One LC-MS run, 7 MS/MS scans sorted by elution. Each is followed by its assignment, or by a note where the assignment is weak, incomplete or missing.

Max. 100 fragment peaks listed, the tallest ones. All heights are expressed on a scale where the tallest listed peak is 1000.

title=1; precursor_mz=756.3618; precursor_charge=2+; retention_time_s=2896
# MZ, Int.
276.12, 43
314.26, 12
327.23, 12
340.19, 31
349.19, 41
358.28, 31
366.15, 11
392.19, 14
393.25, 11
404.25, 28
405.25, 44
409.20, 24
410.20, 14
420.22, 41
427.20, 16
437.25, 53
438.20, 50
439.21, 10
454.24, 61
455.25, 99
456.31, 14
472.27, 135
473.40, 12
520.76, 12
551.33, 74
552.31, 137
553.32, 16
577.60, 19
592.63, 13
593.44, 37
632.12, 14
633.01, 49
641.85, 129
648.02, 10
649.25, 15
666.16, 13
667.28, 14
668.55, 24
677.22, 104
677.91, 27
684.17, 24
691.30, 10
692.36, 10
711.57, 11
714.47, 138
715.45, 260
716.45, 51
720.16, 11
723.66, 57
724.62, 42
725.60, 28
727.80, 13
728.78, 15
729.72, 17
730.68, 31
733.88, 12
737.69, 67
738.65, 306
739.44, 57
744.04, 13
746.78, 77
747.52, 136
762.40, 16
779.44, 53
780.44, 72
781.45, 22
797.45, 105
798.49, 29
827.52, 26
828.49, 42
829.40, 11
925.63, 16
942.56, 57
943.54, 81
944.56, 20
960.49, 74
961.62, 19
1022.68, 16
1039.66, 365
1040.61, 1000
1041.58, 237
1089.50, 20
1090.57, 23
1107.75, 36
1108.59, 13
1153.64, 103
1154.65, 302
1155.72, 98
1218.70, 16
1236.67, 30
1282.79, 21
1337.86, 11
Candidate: GTAQNPDIYFQ[Deamidated]TR
Est. probability: 98%
Could also be: none close
Mods: deamidation on Q11
Backbone bonds with an ion: 10 of 12
Taxon: Clostridioides difficile
Order not shown by the fragments: G1-T2, T12-R13
What each peak is: 276.12: y2+, 340.19: b4-H2O+, 358.28: b4+, 405.25: y3+, 454.24: b5-H2O+, 455.25: b5-NH3+, 456.31: b5-NH3+ M+1, 472.27: b5+, 473.40: b5+ M+1, 551.33: b6-H2O+, 552.31: y4+, 553.32: y4+ M+1, 641.85: y10++, 677.22: y11++, 715.45: y5+, 716.45: y5+ M+1, 747.52: precursor-H2O++, 779.44: b8-H2O+, 780.44: b8-NH3+, 781.45: b8-NH3+ M+1, 797.45: b8+, 798.49: b8+ M+1, 828.49: y6+, 829.40: y6+ M+1, 942.56: b9-H2O+, 943.54: y7+, 944.56: y7+ M+1, 960.49: b9+, 961.62: b9+ M+1, 1040.61: y8+, 1041.58: y8+ M+1, 1090.57: b10-NH3+, 1154.65: y9+, 1155.72: y9+ M+1, 1236.67: b11+, 1282.79: y10+

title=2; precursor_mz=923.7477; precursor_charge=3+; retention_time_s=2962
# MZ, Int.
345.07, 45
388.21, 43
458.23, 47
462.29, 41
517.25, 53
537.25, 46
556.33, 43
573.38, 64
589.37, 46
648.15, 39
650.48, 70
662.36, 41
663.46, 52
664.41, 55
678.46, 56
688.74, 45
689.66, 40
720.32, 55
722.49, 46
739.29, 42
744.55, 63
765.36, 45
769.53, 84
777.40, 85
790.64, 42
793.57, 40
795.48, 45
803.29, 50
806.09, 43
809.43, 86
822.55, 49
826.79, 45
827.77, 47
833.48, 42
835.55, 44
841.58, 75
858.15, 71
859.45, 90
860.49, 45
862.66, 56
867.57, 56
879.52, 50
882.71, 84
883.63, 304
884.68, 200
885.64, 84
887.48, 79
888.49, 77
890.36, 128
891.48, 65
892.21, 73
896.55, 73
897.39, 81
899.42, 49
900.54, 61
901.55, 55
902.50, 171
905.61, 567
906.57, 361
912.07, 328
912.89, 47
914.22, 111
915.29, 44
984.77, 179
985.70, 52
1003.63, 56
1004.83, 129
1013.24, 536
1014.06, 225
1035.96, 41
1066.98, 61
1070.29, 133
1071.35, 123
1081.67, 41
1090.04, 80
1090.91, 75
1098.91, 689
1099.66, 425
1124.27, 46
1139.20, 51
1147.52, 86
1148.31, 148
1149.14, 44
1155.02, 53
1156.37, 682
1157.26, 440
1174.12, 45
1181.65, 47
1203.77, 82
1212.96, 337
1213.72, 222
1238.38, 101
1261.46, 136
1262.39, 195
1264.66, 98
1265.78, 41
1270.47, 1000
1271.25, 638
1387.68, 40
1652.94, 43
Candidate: TQDLDGN[Deamidated]GTVDDNEFNLTKNDM[Oxidation]APK
Est. probability: 55%
Could also be: TQDLDGNGTVDDNEFN[Deamidated]LTKNDM[Oxidation]APK - 10%; TQDLDGNGTVDDN[Deamidated]EFNLTKNDM[Oxidation]APK - 5%; TQDLDGNGTVDDNEFNLTKN[Deamidated]DM[Oxidation]APK - 5%; other - 25%
Taxon: Clostridioides difficile
What each peak is (top candidate): 345.07: b3+, 458.23: b4+, 462.29: y4+, 573.38: b5+, 769.53: y13++, 809.43: y22+++, 890.36: y24+++, 902.50: y8-H2O+, 984.77: y17++, 1013.24: y18++, 1070.29: y19++, 1098.91: y20++, 1147.52: y10+, 1156.37: y21++, 1212.96: y22++, 1261.46: y23-H2O++, 1270.47: y23++, 1652.94: y14+

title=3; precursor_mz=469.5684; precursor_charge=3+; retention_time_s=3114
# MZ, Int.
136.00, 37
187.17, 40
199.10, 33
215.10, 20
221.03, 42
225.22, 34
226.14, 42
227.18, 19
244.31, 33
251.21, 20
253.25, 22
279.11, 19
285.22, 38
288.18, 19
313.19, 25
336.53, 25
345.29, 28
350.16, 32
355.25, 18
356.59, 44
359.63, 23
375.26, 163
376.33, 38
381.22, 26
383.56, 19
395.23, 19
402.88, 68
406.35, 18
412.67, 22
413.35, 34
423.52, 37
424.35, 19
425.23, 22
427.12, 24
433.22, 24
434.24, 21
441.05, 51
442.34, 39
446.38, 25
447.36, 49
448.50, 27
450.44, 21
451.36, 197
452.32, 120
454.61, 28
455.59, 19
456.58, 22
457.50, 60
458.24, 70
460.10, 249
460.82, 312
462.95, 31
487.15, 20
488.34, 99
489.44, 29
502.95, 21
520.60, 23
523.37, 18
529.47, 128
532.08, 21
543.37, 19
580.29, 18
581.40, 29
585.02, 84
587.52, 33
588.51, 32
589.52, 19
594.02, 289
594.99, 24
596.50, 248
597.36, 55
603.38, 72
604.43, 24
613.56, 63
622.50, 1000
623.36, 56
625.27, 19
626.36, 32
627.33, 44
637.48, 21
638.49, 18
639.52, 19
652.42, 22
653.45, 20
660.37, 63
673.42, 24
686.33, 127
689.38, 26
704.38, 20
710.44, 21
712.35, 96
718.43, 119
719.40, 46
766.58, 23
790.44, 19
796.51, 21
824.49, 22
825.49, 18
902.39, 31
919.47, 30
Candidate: YGENPKN[Deamidated]DISIR
Est. probability: 98%
Could also be: none close
Mods: deamidation on N7
Backbone bonds with an ion: 7 of 11
Taxon: Clostridioides difficile
Order not shown by the fragments: N4-K6, S10-R12
What each peak is: 221.03: b2+, 350.16: b3+, 375.26: y3+, 376.33: y3+ M+1, 451.36: b8-H2O++, 460.10: b8++, 488.34: y4+, 489.44: y4+ M+1, 529.47: y9++, 585.02: y10-H2O++, 594.02: y10++, 603.38: y5+, 604.43: y5+ M+1, 622.50: y11++, 689.38: b6+, 718.43: y6+, 719.40: y6+ M+1, 919.47: b8+

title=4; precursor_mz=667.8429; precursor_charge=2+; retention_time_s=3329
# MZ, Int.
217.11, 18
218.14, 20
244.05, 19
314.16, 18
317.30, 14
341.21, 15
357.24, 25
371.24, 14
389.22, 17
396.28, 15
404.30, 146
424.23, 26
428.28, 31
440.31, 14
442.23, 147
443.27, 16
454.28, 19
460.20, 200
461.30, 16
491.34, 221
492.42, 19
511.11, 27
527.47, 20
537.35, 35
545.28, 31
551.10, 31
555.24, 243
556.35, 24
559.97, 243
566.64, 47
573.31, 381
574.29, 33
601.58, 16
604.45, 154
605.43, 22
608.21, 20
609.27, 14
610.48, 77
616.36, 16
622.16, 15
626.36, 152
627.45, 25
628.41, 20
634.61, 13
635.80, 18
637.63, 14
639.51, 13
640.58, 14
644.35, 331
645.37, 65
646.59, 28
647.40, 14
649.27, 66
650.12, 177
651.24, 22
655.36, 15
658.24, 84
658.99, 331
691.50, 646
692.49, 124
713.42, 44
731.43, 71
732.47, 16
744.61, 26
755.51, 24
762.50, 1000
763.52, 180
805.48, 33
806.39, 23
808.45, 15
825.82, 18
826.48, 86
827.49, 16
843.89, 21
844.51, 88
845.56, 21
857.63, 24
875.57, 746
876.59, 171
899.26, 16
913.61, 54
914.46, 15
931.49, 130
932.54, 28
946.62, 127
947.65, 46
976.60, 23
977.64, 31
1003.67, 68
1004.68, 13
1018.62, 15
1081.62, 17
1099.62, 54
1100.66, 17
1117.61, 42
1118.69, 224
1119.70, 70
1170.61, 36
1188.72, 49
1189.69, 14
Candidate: DTN[Deamidated]GALASLSSVAK
Est. probability: 98%
Could also be: none close
Mods: deamidation on N3
Backbone bonds with an ion: 12 of 13
Taxon: Clostridioides difficile
Order not shown by the fragments: S11-V12
What each peak is: 218.14: y2+, 404.30: y4+, 442.23: b5-H2O+, 460.20: b5+, 461.30: b5+ M+1, 491.34: y5+, 492.42: y5+ M+1, 545.28: a6+, 555.24: b6-H2O+, 559.97: y12++, 573.31: b6+, 574.29: b6+ M+1, 604.45: y6+, 605.43: y6+ M+1, 610.48: y13++, 626.36: b7-H2O+, 644.35: b7+, 645.37: b7+ M+1, 658.99: precursor-H2O++, 691.50: y7+, 692.49: y7+ M+1, 713.42: b8-H2O+, 731.43: b8+, 732.47: b8+ M+1, 762.50: y8+, 763.52: y8+ M+1, 826.48: b9-H2O+, 844.51: b9+, 845.56: b9+ M+1, 857.63: y9-H2O+, 875.57: y9+, 876.59: y9+ M+1, 913.61: b10-H2O+, 931.49: b10+, 932.54: b10+ M+1, 946.62: y10+, 947.65: y10+ M+1, 1003.67: y11+, 1004.68: y11+ M+1, 1099.62: b12-H2O+, 1117.61: b12+, 1118.69: y12+, 1119.70: y12+ M+1, 1170.61: b13-H2O+, 1188.72: b13+, 1189.69: b13+ M+1

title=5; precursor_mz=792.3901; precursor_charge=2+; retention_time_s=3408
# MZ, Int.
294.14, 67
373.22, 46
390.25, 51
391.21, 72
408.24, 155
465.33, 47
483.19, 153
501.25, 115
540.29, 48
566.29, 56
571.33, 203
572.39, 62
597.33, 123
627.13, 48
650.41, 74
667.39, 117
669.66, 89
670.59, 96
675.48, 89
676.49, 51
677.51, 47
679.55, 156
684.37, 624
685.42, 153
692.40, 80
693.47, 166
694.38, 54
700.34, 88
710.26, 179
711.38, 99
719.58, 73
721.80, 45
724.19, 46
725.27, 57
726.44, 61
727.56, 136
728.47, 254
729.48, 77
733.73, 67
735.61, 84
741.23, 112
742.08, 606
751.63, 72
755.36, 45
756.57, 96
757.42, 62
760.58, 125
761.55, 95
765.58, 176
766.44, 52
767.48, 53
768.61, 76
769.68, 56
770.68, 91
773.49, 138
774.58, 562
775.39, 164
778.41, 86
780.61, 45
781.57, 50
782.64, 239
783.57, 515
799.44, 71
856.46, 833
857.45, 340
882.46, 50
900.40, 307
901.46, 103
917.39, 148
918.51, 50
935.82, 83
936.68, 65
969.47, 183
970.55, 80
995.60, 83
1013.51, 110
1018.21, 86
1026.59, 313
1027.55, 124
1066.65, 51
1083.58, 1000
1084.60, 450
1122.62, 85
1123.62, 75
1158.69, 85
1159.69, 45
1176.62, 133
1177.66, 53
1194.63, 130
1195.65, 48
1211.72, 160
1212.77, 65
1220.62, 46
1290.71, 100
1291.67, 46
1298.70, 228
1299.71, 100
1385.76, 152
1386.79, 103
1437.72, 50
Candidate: TPSSQGGIGDLYNFK
Est. probability: 99%
Could also be: none close
Mods: none
Backbone bonds with an ion: 14 of 14
Termini: one end was not made by the enzyme
Order not shown by the fragments: none
What each peak is: 294.14: y2+, 373.22: b4+, 390.25: y3-H2O+, 391.21: y3-NH3+, 408.24: y3+, 483.19: b5-H2O+, 501.25: b5+, 540.29: b6-H2O+, 571.33: y4+, 572.39: y4+ M+1, 597.33: b7-H2O+, 667.39: y5-NH3+, 684.37: y5+, 685.42: y5+ M+1, 693.47: y13++, 728.47: b8+, 729.48: b8+ M+1, 742.08: y14++, 767.48: b9-H2O+, 783.57: precursor-H2O++, 799.44: y6+, 856.46: y7+, 857.45: y7+ M+1, 882.46: b10-H2O+, 900.40: b10+, 901.46: b10+ M+1, 969.47: y8+, 970.55: y8+ M+1, 995.60: b11-H2O+, 1013.51: b11+, 1026.59: y9+, 1027.55: y9+ M+1, 1066.65: y10-NH3+, 1083.58: y10+, 1084.60: y10+ M+1, 1176.62: b12+, 1177.66: b12+ M+1, 1194.63: y11-NH3+, 1195.65: y11-NH3+ M+1, 1211.72: y11+, 1212.77: y11+ M+1, 1290.71: b13+, 1291.67: b13+ M+1, 1298.70: y12+, 1299.71: y12+ M+1, 1385.76: y13+, 1386.79: y13+ M+1, 1437.72: b14+

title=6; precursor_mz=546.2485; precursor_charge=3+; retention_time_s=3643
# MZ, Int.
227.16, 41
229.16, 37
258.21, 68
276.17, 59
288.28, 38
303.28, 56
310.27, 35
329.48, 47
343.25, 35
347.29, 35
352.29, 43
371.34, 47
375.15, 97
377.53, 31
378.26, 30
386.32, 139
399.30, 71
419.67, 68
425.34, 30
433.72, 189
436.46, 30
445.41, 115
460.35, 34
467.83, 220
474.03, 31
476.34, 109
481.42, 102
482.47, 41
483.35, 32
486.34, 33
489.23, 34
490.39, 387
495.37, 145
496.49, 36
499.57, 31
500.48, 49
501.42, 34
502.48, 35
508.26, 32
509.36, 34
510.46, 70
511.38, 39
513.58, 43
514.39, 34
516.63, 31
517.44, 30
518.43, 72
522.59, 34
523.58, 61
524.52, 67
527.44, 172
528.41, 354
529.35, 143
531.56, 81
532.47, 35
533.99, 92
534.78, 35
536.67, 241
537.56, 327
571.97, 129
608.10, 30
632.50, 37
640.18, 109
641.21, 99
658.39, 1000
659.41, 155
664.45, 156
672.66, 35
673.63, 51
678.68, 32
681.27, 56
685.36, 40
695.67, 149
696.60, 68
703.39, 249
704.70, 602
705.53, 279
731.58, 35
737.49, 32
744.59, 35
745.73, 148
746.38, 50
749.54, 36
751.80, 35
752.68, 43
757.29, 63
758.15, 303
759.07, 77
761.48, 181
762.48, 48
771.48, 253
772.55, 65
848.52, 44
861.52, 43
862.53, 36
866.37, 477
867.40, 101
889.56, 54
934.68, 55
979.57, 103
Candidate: N[Deamidated]HYASEYIYNAYK
Est. probability: 95%
Could also be: none close
Mods: deamidation on N1
Backbone bonds with an ion: 7 of 12
Taxon: Clostridioides difficile
Order not shown by the fragments: H2-E6, N10-A11
What each peak is: 310.27: y2+, 386.32: y6++, 433.72: b7++, 467.83: y7++, 481.42: b8-H2O++, 490.39: b8++, 495.37: y4+, 496.49: y4+ M+1, 571.97: b9++, 658.39: y5+, 659.41: y5+ M+1, 664.45: b11++, 703.39: b6+, 745.73: b12++, 761.48: y12++, 771.48: y6+, 772.55: y6+ M+1, 866.37: b7+, 867.40: b7+ M+1, 979.57: b8+

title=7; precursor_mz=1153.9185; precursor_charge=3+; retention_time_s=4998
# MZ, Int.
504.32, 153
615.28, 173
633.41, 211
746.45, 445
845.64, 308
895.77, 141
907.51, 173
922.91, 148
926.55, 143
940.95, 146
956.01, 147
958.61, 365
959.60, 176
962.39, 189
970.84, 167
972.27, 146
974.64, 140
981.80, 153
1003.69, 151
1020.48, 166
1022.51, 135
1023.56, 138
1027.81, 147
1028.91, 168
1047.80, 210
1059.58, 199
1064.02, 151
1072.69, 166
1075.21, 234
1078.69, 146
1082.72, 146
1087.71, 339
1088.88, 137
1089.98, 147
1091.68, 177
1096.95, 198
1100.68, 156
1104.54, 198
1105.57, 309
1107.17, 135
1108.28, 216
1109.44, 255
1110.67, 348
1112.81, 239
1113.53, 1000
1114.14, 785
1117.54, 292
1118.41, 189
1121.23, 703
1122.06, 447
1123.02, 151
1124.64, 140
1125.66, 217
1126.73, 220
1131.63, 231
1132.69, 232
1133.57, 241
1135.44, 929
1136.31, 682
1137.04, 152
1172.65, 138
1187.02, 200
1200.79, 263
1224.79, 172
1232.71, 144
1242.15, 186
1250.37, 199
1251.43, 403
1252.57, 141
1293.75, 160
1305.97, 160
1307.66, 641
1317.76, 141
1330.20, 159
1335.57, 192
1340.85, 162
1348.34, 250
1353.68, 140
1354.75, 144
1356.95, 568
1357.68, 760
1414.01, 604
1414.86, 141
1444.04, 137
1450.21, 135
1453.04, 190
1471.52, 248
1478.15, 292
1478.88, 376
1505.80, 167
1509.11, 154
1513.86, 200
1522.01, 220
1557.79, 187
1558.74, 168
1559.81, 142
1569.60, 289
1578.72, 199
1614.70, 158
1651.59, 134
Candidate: GSAPLEFFFLDEGFGSLDSELLEIVIESLER selected as M+1
Est. probability: 90%
Could also be: none close
Mods: none
Backbone bonds with an ion: 12 of 30
Taxon: Clostridioides difficile
Order not shown by the fragments: G1-E6, F9-E12, G13-F14, G15-L21, L29-R31
What each peak is: 504.32: y4+, 633.41: y5+, 746.45: y6+, 845.64: y7+, 958.61: y8+, 959.60: y8+ M+1, 1087.71: y9+, 1088.88: y9+ M+1, 1121.23: b21-H2O++, 1200.79: y10+, 1251.43: b23++, 1305.97: y23++, 1307.66: b24++, 1348.34: b25-H2O++, 1353.68: b12+, 1354.75: b12+ M+1, 1356.95: b25++, 1414.01: b26++, 1453.04: y25++, 1522.01: b28++, 1557.79: b14+, 1558.74: b14+ M+1

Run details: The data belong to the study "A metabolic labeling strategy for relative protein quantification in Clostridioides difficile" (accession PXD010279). Origin (species): Clostridioides difficile 630. Recorded for this sample: strain: 630Δerm; material: cells; extract: cytosolic protein fraction; medium: brain heart infusion (BHI) complex medium; time: late exponential phase; internal standard: 15N-labelled cells grown on 15N-CDCM. The sample was digested using trypsin. How were the spectra acquired? On LTQ Orbitrap Velos, using CID. Fragments were measured at unit resolution, so match them within 0.5 m/z.